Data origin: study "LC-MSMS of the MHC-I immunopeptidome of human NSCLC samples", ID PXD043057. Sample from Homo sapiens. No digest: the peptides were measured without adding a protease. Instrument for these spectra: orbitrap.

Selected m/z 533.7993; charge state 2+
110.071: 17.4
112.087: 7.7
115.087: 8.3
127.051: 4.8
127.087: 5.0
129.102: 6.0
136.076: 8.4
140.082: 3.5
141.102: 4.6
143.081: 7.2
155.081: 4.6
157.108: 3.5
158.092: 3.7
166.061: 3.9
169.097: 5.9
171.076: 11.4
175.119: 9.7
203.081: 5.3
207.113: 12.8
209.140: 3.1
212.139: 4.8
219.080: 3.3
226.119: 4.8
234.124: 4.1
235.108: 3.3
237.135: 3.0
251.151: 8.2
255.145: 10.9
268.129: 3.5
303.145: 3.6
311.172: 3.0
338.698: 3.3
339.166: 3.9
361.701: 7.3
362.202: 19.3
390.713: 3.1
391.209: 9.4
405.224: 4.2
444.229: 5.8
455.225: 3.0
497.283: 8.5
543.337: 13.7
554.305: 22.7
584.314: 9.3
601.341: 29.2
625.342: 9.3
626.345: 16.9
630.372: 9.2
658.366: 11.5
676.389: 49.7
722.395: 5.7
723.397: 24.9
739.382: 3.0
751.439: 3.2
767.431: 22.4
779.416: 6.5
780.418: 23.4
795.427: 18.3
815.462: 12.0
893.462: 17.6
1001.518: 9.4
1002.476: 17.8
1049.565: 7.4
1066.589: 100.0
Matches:
1. AYRPAVHPR (prob. 99%)
Theoretical neutral mass: 1065.5832 Da
Precursor mass error: +0.8 ppm
Intensity explained: 45%
Bond coverage: 5 of 8
Taxon: Homo sapiens
Order taken from the database: A1-Y2, P4-V6
Peak labels:
110.07: H immonium
112.09: R-17 immonium
136.08: Y immonium
157.11: y1-18
158.09: y1-17
175.12: y1
207.11: a2
235.11: b2
255.15: y2-17
338.70: y6^2
391.21: b3
405.22: PAVH internal
630.37: a6
658.37: b6
676.39: y6
767.43: a7
795.43: b7
815.46: y7-17
1066.59: p